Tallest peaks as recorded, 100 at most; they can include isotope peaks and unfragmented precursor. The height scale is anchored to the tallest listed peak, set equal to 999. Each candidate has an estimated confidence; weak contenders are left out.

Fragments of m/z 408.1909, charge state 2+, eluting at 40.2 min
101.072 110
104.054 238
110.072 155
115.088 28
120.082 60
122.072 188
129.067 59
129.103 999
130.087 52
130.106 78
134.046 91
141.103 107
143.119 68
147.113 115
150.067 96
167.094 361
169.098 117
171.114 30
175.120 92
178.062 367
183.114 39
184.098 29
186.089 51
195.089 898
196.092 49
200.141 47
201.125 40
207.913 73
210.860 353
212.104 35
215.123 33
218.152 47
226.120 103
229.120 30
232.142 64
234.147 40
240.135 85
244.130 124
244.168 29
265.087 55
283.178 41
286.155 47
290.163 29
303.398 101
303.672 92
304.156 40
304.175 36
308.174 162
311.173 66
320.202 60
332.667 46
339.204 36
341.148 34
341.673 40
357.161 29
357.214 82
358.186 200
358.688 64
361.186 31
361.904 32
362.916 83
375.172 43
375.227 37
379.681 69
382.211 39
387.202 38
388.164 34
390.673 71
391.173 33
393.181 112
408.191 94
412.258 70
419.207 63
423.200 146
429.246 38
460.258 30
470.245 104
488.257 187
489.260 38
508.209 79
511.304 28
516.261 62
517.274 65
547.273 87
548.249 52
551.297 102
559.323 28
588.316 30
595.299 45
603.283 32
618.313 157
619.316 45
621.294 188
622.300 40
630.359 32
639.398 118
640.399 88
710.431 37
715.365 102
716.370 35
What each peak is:
m/z 195.089: b2+
m/z 167.094: a2+
m/z 104.054: immonium M
m/z 621.294: y5+
m/z 488.257: internal-LDKM
m/z 308.174: b3+
m/z 110.072: immonium H
m/z 423.200: b4+
m/z 393.181: y3+
m/z 551.297: b5+
m/z 408.191: precursor++
m/z 134.046: y1+
m/z 357.214: internal-LDK
m/z 508.209: y4+
m/z 379.681: y6++
m/z 265.087: y2+
m/z 196.092: b2+ isotope
m/z 332.667: b6-H2O++
m/z 375.172: y3-H2O+
m/z 622.300: y5+ isotope
m/z 341.673: b6++
m/z 489.260: internal-LDKM isotope
m/z 212.104: b4++
m/z 603.283: y5-H2O+
m/z 290.163: b3-H2O+
Peptide call: GHLDKMD
Probability: 99%
Molecular formula: C33H54N10O12S; Error: +3.6 ppm; Explained intensity: 35%; Cleavages seen: 6 of 6; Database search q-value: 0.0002; Protein: ATP synthase subunit alpha, mitochondrial (blw, P35381); Position in protein: 493-499; Organism: Drosophila melanogaster; Residues whose order the peaks leave open: none

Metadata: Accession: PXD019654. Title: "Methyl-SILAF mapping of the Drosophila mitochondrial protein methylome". Sampled organism(s): Drosophila melanogaster. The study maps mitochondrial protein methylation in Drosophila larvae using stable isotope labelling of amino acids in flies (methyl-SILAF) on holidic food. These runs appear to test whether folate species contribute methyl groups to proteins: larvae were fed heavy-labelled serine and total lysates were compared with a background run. Digest: trypsin. The technique used to fragment the peptides was HCD.